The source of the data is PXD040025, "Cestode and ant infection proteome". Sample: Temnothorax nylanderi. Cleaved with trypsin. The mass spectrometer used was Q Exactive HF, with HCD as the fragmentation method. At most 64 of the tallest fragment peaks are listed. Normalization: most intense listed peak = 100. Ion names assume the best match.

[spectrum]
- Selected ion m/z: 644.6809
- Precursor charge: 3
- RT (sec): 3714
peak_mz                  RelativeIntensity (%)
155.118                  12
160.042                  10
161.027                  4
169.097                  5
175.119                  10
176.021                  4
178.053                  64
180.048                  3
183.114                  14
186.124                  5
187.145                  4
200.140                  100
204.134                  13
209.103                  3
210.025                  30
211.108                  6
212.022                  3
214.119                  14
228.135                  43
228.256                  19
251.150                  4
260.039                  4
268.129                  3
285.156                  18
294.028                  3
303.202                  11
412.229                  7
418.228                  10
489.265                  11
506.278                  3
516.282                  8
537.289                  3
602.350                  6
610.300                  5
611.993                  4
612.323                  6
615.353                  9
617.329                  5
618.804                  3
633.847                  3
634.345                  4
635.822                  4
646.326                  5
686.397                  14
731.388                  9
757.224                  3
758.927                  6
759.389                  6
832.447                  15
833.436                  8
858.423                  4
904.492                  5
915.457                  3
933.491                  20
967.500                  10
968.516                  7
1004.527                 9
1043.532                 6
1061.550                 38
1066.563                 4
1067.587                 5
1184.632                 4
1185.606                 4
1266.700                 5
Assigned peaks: 175.119: y1 | 516.282: y5 | 615.353: y6 | 686.397: y7 | 412.229: y8 2+ | 967.500: y10 | 1066.563: y11 | 1266.700: y13 | 633.847: y13 2+ | 758.927: y15 2+ | 214.119: b2 | 268.129: b5-H2O 2+ | 1004.527: b10-H2O | 186.124: a2 | 634.345: y13 2+ 13C
Putative IDs: {"VNMAHLSIVGSHAVNGVAR": "near certain, 98%"}
Chemical formula: C82H138N28O24S
Observed mass: 1931.021 Da
Stretches of unproven order: V1-N2, M3-A4, H5-L6, S7-I8, G10-S11, N15-A18
Likely interfering peptide: NLGATTELADVGK (2+), giving 204.134: y2 | 228.135: b2 | 285.156: b3 | 303.202: y3 | 418.228: y4 | 489.265: y5 | 602.350: y6 | 731.388: y7 | 933.491: y9 | 1061.550: y11